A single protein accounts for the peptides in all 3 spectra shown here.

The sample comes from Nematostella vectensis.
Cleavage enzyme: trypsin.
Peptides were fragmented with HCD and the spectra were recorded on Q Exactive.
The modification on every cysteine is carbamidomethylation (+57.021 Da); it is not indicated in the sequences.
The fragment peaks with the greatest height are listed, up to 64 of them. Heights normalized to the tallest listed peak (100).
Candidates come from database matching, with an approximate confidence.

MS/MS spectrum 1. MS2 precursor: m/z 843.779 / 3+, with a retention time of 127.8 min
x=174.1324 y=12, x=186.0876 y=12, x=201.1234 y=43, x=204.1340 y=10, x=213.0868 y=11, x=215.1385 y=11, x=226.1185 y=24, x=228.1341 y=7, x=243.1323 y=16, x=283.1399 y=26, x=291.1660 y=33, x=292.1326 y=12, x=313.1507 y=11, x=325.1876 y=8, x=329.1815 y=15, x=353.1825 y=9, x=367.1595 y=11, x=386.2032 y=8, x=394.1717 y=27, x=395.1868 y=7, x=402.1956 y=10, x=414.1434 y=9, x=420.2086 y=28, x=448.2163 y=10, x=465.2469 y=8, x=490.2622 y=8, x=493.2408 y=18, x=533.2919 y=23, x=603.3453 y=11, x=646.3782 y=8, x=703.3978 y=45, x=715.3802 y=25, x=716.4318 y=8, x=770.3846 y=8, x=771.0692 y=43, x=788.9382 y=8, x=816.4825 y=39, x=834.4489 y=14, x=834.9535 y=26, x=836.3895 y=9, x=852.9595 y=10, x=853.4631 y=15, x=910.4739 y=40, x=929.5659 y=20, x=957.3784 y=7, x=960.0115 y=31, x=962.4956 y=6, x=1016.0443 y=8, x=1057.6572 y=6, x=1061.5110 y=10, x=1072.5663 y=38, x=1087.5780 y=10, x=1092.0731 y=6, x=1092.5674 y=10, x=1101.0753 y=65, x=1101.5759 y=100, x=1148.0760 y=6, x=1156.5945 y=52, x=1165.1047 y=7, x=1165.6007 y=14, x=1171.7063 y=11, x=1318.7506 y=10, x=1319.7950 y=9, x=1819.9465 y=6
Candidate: TVQGPQVDEEQFNKILGLIESGK [99%]
Peaks accounted for:
x=174.1324 y=12 "unassigned", x=186.0876 y=12 "internal-QG", x=201.1234 y=43 "b2", x=204.1340 y=10 "y2", x=213.0868 y=11 "unassigned", x=215.1385 y=11 "internal-IE-CO", x=226.1185 y=24 "internal-PQ", x=228.1341 y=7 "internal-VQ", x=243.1323 y=16 "internal-IE", x=283.1399 y=26 "internal-QGP", x=291.1660 y=33 "y3", x=292.1326 y=12 "unassigned", x=313.1507 y=11 "unassigned", x=325.1876 y=8 "internal-PQV", x=329.1815 y=15 "b3", x=353.1825 y=9 "unassigned", x=367.1595 y=11 "unassigned", x=386.2032 y=8 "b4", x=394.1717 y=27 "unassigned", x=395.1868 y=7 "unassigned", x=402.1956 y=10 "y4-H2O", x=414.1434 y=9 "unassigned", x=420.2086 y=28 "y4", x=448.2163 y=10 "unassigned", x=465.2469 y=8 "b5-H2O", x=490.2622 y=8 "unassigned", x=493.2408 y=18 "unassigned", x=533.2919 y=23 "y5", x=603.3453 y=11 "unassigned", x=646.3782 y=8 "y6", x=703.3978 y=45 "y7", x=715.3802 y=25 "unassigned", x=716.4318 y=8 "unassigned", x=770.3846 y=8 "unassigned", x=771.0692 y=43 "unassigned", x=788.9382 y=8 "unassigned", x=816.4825 y=39 "y8", x=834.4489 y=14 "unassigned", x=834.9535 y=26 "unassigned", x=836.3895 y=9 "unassigned", x=852.9595 y=10 "y15^2", x=853.4631 y=15 "y15^2+i", x=910.4739 y=40 "y16^2", x=929.5659 y=20 "y9", x=957.3784 y=7 "unassigned", x=960.0115 y=31 "y17^2", x=962.4956 y=6 "unassigned", x=1016.0443 y=8 "unassigned", x=1057.6572 y=6 "y10", x=1061.5110 y=10 "unassigned", x=1072.5663 y=38 "y19^2", x=1087.5780 y=10 "unassigned", x=1092.0731 y=6 "y20-H2O^2", x=1092.5674 y=10 "y20-NH3^2", x=1101.0753 y=65 "y20^2", x=1101.5759 y=100 "y20^2+i", x=1148.0760 y=6 "unassigned", x=1156.5945 y=52 "y21-NH3^2", x=1165.1047 y=7 "y21^2", x=1165.6007 y=14 "y21^2+i", x=1171.7063 y=11 "y11", x=1318.7506 y=10 "unassigned", x=1319.7950 y=9 "unassigned", x=1819.9465 y=6 "y16"
Probably mixed in: KAFDDYGCPDVTALFPPGDIGGASSLIINQTK [z=4] - y4 at 490.2622; y5 at 603.3453; y6 at 716.4318; b8 at 957.3784

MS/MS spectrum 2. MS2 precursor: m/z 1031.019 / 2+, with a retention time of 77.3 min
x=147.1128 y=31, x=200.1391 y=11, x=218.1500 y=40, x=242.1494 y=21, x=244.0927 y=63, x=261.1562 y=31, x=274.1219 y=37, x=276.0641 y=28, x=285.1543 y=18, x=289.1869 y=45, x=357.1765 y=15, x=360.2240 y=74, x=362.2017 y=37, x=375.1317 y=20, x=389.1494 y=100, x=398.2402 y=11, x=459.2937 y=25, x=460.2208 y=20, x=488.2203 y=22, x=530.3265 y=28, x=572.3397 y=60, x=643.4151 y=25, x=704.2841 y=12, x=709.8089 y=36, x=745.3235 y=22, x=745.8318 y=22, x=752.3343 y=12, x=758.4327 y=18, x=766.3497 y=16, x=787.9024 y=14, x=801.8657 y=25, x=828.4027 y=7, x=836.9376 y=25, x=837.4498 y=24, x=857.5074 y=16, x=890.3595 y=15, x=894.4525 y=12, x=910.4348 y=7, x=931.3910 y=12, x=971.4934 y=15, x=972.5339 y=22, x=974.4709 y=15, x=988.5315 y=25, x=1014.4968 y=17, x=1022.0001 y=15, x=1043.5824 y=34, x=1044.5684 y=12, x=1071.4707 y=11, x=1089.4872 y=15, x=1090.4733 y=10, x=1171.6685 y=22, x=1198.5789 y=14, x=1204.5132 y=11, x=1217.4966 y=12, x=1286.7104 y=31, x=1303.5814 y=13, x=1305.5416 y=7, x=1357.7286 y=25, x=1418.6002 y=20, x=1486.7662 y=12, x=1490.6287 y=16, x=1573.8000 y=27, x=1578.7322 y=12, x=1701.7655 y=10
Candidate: ICDVSEADKADVDIAVAAAK [90%]
Peaks accounted for:
x=147.1128 y=31 "y1", x=200.1391 y=11 "y2-H2O", x=218.1500 y=40 "y2", x=242.1494 y=21 "internal-AVA", x=244.0927 y=63 "unassigned", x=261.1562 y=31 "unassigned", x=274.1219 y=37 "b2", x=276.0641 y=28 "internal-CD", x=285.1543 y=18 "unassigned", x=289.1869 y=45 "y3", x=357.1765 y=15 "unassigned", x=360.2240 y=74 "y4", x=362.2017 y=37 "unassigned", x=375.1317 y=20 "internal-CDV", x=389.1494 y=100 "b3", x=398.2402 y=11 "unassigned", x=459.2937 y=25 "y5", x=460.2208 y=20 "a4", x=488.2203 y=22 "b4", x=530.3265 y=28 "y6", x=572.3397 y=60 "unassigned", x=643.4151 y=25 "y7", x=704.2841 y=12 "b6", x=709.8089 y=36 "b13^2", x=745.3235 y=22 "unassigned", x=745.8318 y=22 "unassigned", x=752.3343 y=12 "unassigned", x=758.4327 y=18 "y8", x=766.3497 y=16 "b14^2", x=787.9024 y=14 "unassigned", x=801.8657 y=25 "b15^2", x=828.4027 y=7 "unassigned", x=836.9376 y=25 "y17^2", x=837.4498 y=24 "unassigned", x=857.5074 y=16 "y9", x=890.3595 y=15 "b8", x=894.4525 y=12 "y18^2", x=910.4348 y=7 "unassigned", x=931.3910 y=12 "unassigned", x=971.4934 y=15 "unassigned", x=972.5339 y=22 "y10", x=974.4709 y=15 "y19^2", x=988.5315 y=25 "unassigned", x=1014.4968 y=17 "unassigned", x=1022.0001 y=15 "p-H2O^2", x=1043.5824 y=34 "y11", x=1044.5684 y=12 "unassigned", x=1071.4707 y=11 "b10-H2O", x=1089.4872 y=15 "b10", x=1090.4733 y=10 "unassigned", x=1171.6685 y=22 "y12", x=1198.5789 y=14 "unassigned", x=1204.5132 y=11 "b11", x=1217.4966 y=12 "unassigned", x=1286.7104 y=31 "unassigned", x=1303.5814 y=13 "b12", x=1305.5416 y=7 "unassigned", x=1357.7286 y=25 "y14", x=1418.6002 y=20 "b13", x=1486.7662 y=12 "y15", x=1490.6287 y=16 "unassigned", x=1573.8000 y=27 "y16", x=1578.7322 y=12 "unassigned", x=1701.7655 y=10 "unassigned"
Probably mixed in: DQIQSEYSHESWPITGGK [z=2] - b2 at 244.0927; y3 at 261.1562; b3 at 357.1765; y4 at 362.2017; y6 at 572.3397; y11 at 1198.5789

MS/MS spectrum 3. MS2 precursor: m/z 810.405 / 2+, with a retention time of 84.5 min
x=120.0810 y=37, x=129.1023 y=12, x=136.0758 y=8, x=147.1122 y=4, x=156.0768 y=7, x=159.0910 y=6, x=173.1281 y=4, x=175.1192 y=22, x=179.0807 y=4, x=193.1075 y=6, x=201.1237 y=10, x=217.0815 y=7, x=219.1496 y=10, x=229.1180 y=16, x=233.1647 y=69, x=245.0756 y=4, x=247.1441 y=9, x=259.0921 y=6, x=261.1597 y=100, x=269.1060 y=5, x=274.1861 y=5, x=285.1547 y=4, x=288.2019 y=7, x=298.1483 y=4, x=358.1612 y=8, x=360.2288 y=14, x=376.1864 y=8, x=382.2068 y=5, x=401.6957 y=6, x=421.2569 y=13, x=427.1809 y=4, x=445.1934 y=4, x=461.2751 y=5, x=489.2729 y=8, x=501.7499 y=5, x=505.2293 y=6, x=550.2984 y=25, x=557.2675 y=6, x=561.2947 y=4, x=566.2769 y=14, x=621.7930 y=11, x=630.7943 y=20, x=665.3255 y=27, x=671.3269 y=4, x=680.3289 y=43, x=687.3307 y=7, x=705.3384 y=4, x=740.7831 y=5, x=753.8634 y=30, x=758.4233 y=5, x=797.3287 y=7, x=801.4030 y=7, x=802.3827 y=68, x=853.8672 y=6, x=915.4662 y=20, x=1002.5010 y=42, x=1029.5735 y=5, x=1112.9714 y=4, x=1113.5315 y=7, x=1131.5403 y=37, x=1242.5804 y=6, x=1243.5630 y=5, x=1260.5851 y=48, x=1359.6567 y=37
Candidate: IFVEESIHDEFVR [99%]
Peaks accounted for:
x=120.0810 y=37 "Imm-F", x=129.1023 y=12 "unassigned", x=136.0758 y=8 "unassigned", x=147.1122 y=4 "unassigned", x=156.0768 y=7 "unassigned", x=159.0910 y=6 "unassigned", x=173.1281 y=4 "internal-SI-CO", x=175.1192 y=22 "y1", x=179.0807 y=4 "unassigned", x=193.1075 y=6 "unassigned", x=201.1237 y=10 "internal-SI", x=217.0815 y=7 "internal-ES", x=219.1496 y=10 "internal-FV-CO", x=229.1180 y=16 "internal-VE", x=233.1647 y=69 "a2", x=245.0756 y=4 "internal-DE", x=247.1441 y=9 "internal-FV", x=259.0921 y=6 "internal-EE", x=261.1597 y=100 "b2", x=269.1060 y=5 "unassigned", x=274.1861 y=5 "y2", x=285.1547 y=4 "unassigned", x=288.2019 y=7 "unassigned", x=298.1483 y=4 "unassigned", x=358.1612 y=8 "internal-VEE", x=360.2288 y=14 "b3", x=376.1864 y=8 "internal-FVE", x=382.2068 y=5 "unassigned", x=401.6957 y=6 "y6^2", x=421.2569 y=13 "y3", x=427.1809 y=4 "unassigned", x=445.1934 y=4 "internal-VEES", x=461.2751 y=5 "a4", x=489.2729 y=8 "b4", x=501.7499 y=5 "y8^2", x=505.2293 y=6 "internal-FVEE", x=550.2984 y=25 "y4", x=557.2675 y=6 "y9-H2O^2", x=561.2947 y=4 "unassigned", x=566.2769 y=14 "y9^2", x=621.7930 y=11 "y10-H2O^2", x=630.7943 y=20 "y10^2", x=665.3255 y=27 "y5", x=671.3269 y=4 "y11-H2O^2", x=680.3289 y=43 "y11^2", x=687.3307 y=7 "b6-H2O", x=705.3384 y=4 "b6", x=740.7831 y=5 "unassigned", x=753.8634 y=30 "y12^2", x=758.4233 y=5 "unassigned", x=797.3287 y=7 "unassigned", x=801.4030 y=7 "p-H2O^2", x=802.3827 y=68 "y6", x=853.8672 y=6 "unassigned", x=915.4662 y=20 "y7", x=1002.5010 y=42 "y8", x=1029.5735 y=5 "unassigned", x=1112.9714 y=4 "unassigned", x=1113.5315 y=7 "y9-H2O", x=1131.5403 y=37 "y9", x=1242.5804 y=6 "y10-H2O", x=1243.5630 y=5 "y10-NH3", x=1260.5851 y=48 "y10", x=1359.6567 y=37 "y11"

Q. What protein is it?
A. Aldehyde dehydrogenase domain-containing protein (NEMVEDRAFT_v1g245626, A7SJA5).

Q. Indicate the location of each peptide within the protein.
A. ICDVSEADKADVDIAVAAAK (37-56), IFVEESIHDEFVR (296-308), TVQGPQVDEEQFNKILGLIESGK (327-349).

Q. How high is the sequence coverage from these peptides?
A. The protein has 460 residues and they cover 56 of them (12%).